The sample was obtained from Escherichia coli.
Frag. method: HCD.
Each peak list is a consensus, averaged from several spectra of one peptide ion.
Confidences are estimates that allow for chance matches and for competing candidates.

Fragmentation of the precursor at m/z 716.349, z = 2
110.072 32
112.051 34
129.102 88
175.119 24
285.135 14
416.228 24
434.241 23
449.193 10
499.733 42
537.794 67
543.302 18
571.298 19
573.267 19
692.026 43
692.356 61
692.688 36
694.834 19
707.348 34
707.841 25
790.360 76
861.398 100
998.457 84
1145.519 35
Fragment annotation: 175.119: y1; 449.193: y4; 790.360: y8; 861.398: y9; 998.457: y10; 499.733: y10++; 1145.519: y11; 573.267: y11++; 434.241: b4; 571.298: b5; 416.228: b4-H2O; 543.302: a5; 707.348: prec-H2O++; 707.841: prec-NH3++; 285.135: int FH; 110.072: imm H
First choice: GTKFHAGANVGC[Carbamidomethyl]GR
ID confidence: probable
Competing matches: none
Mods: carbamidomethylation on C12; Chemical formula: C59H94N22O18S; Theoretical neutral mass: 1430.6837 Da; Matched intensity: 62%; Bond coverage: 6 of 13; Organism: Escherichia coli; Order not fixed by the main ion series: G1-K3, G7-V10, G11-G13